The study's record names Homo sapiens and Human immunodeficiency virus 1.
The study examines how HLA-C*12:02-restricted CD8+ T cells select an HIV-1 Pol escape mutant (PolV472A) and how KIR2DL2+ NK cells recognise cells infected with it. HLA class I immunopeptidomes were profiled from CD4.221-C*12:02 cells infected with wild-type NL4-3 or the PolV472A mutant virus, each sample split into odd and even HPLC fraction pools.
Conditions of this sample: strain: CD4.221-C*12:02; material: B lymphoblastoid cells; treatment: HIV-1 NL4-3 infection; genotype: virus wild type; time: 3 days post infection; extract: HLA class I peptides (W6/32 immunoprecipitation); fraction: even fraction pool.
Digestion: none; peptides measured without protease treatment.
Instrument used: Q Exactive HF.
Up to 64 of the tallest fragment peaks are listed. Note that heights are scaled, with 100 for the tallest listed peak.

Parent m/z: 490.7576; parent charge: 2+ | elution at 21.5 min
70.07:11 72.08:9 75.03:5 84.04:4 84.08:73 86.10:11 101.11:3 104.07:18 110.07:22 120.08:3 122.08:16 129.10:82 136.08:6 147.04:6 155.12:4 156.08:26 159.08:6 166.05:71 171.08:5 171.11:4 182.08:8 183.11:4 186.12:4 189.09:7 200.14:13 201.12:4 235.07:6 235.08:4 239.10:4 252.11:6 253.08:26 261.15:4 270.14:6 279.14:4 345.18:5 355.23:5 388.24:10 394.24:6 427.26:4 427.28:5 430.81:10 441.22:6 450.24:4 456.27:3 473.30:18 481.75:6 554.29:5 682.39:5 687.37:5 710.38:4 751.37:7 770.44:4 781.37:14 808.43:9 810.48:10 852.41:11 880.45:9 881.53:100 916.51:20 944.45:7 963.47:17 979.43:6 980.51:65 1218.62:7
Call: KASDKATIM(+15.99) (very strong, 99%)
Calculated mass: 979.5008 Da | Precursor mass error: -0.2 ppm | Matched intensity: 32% | Cleavages seen: 4 of 8 | From protein: ATP-dependent DNA helicase Q5 (RECQL5, O94762) | Species: Homo sapiens | Neutral mass: 979.501 Da | Order taken from the database: S3-T7
Peak annotations:
mz,ion
84.08,imm. K-NH3
86.10,imm. L/I
101.11,a1
166.05,y1
183.11,b2-NH3
200.14,b2
270.14,b3-NH3
279.14,y2
481.75,p-H2O^2
781.37,y7
852.41,y8
980.51,p